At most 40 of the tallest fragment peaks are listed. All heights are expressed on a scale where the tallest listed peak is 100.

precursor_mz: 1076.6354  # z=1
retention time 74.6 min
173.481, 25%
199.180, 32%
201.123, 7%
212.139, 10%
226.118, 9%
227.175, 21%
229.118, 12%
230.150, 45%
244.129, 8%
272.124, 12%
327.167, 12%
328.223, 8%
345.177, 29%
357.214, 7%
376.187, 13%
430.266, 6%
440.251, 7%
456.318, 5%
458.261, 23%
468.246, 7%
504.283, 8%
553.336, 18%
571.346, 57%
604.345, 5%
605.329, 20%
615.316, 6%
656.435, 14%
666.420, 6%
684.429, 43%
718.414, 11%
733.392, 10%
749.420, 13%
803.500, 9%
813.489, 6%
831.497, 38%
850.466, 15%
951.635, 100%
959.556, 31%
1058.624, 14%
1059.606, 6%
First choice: IITKDLFQV [secure]
Modified residues: none | Theoretical neutral mass: 1075.6277 Da | Mass error: +0.4 ppm | Matched intensity: 70% | Order not fixed by the main ion series: none
Fragment matches: a2 = 199.180 | internal-DL-CO = 201.123 | internal-TK-H2O = 212.139 | b2 = 227.175 | internal-DL = 229.118 | internal-TK = 230.150 | internal-KD = 244.129 | internal-TKD-H2O = 327.167 | b3 = 328.223 | internal-TKD = 345.177 | internal-KDL = 357.214 | internal-DLF = 376.187 | b4 = 456.318 | internal-ITKD = 458.261 | internal-KDLF = 504.283 | b5-H2O = 553.336 | b5 = 571.346 | a6 = 656.435 | b6-H2O = 666.420 | b6 = 684.429 | y6 = 749.420 | a7 = 803.500 | b7-H2O = 813.489 | b7 = 831.497 | y7 = 850.466 | b8 = 959.556 | parent-H2O = 1058.624 | parent-NH3 = 1059.606

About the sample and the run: Species sampled: Homo sapiens. Experimental condition: run type: fraction series; strain: SK-N-MC expressing HLA-A*02:01; material: cells; health: Ewing sarcoma; treatment: untreated; extract: HLA class I peptides (bb7.2 immunoprecipitation); fraction: 8. The peptides were measured without protease digestion. The spectra were recorded on Orbitrap Fusion.